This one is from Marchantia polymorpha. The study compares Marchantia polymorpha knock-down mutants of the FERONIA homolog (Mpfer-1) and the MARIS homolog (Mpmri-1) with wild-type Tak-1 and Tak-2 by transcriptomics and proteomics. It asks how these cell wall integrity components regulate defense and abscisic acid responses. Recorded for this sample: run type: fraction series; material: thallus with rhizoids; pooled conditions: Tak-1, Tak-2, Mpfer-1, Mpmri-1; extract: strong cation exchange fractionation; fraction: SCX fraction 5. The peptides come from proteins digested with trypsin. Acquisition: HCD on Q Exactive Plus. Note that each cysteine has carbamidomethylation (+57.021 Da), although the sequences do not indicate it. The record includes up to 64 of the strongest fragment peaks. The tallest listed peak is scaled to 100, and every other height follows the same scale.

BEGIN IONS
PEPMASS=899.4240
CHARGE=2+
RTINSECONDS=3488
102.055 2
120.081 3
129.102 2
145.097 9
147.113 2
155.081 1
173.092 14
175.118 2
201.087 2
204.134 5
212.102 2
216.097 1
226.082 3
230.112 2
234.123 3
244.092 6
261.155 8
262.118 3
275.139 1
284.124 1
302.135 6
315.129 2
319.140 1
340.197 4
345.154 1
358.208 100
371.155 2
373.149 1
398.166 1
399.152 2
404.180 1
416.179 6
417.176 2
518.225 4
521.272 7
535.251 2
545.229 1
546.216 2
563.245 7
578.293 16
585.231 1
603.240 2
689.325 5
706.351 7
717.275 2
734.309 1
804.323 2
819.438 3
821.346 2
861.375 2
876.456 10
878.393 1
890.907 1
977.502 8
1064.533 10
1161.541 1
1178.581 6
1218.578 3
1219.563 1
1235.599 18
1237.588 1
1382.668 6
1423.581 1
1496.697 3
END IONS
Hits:
1) TAENFGNSTGLQGYPGGK (high)
Modifications: none
Monoisotopic mass: 1796.8329 Da
Precursor mass error: +0.3 ppm
Share of listed intensity explained: 92%
Bond coverage: 16 of 17
Fragment matches:
102.06	Imm-E
120.08	Imm-F
129.10	y1-H2O
145.10	a2
147.11	y1
155.08	b2-H2O
173.09	b2
201.09	int AE
204.13	y2
212.10	int PGG
216.10	int EN-CO
226.08	int EN-H2O
234.12	int NF-CO
244.09	int EN
261.16	y3
262.12	int NF
284.12	b3-H2O
302.14	b3
315.13	int AEN
319.14	int NFG
340.20	y4-H2O
358.21	y4
398.17	b4-H2O
399.15	b4-NH3
416.18	b4
521.27	y5
535.25	a5
545.23	b5-H2O
546.22	b5-NH3
563.25	b5
578.29	y6
603.24	b6-NH3
689.33	y7-NH3
706.35	y7
734.31	b7
819.44	y8
821.35	b8
876.46	y9
890.91	precursor-NH3(2+)
977.50	y10
1064.53	y11
1161.54	y12-NH3
1178.58	y12
1218.58	y13-NH3
1235.60	y13
1382.67	y14
1496.70	y15